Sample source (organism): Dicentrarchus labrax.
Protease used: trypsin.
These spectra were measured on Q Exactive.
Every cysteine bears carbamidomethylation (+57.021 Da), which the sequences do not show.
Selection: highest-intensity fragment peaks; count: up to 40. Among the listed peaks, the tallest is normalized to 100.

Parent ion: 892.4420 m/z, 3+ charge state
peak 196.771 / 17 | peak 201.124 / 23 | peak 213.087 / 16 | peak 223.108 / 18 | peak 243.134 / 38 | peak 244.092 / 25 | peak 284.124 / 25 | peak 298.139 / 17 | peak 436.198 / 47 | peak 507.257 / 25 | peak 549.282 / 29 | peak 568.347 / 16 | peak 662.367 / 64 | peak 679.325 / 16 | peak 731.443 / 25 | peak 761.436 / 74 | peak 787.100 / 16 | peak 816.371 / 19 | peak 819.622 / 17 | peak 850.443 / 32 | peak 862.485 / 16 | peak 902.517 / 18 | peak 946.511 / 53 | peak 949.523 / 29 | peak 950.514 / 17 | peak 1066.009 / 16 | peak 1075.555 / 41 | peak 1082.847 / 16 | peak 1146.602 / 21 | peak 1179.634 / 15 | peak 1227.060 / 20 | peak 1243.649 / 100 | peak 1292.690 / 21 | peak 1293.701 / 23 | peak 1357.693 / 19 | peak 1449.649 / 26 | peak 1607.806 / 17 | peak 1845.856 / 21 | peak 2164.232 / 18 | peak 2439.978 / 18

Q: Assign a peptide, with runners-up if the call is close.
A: SGSKFPVFSMSYNPAENAVLLCTR (very likely)

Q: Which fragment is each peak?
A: {"244.09": "internal EN", "298.14": "internal PAE", "436.20": "y(3)", "507.26": "b(5)", "549.28": "y(4)", "662.37": "y(5)", "761.44": "y(6)", "850.44": "b(8)", "946.51": "y(8)", "1075.56": "y(9)", "1146.60": "y(10)", "1243.65": "y(11)", "1357.69": "y(12)"}

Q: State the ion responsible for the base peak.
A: It is y(11) at m/z 1243.649: the last 11 residues (PAENAVLLCTR), charge 1+.